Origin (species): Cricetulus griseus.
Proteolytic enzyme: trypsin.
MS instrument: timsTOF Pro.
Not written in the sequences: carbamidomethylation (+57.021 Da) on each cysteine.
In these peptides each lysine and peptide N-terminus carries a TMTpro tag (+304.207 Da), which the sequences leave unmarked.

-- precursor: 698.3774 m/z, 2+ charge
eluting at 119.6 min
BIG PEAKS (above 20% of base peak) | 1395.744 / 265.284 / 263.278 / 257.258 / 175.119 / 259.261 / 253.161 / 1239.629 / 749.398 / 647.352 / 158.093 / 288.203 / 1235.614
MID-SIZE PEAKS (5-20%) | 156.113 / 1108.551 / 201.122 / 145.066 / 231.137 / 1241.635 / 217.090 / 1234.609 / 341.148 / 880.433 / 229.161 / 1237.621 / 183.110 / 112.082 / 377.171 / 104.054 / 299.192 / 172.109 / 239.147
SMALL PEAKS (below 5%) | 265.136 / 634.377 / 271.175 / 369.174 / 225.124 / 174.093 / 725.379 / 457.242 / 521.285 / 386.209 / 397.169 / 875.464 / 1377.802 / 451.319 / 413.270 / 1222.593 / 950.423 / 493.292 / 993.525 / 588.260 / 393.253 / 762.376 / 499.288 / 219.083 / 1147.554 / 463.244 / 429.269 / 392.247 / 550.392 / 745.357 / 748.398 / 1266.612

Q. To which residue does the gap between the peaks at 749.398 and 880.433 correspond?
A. The gap equals 131.035 and corresponds to methionine (M), which has a residue mass of 131.040.

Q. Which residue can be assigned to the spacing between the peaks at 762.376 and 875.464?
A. The spacing comes out at 113.088. That corresponds to leucine or isoleucine (L/I), residue mass 113.084.

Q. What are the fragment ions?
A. {"imm M": 104.05, "y_1-NH3": 158.09, "y_1": 175.12, "y_2-NH3": 271.18, "y_2": 288.20, "y_3-NH3": 386.21, "b_1": 392.25, "a_2": 493.29, "y_4-NH3": 499.29, "b_2": 521.29, "b_3": 634.38, "y_5": 647.35, "y_6-NH3": 745.36, "b_4": 749.40, "y_6": 762.38, "y_7": 875.46, "b_5": 880.43, "b_6": 993.53, "b_7": 1108.55, "p": 1395.74}

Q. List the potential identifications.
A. SELDMLDIR
ID confidence: 0.99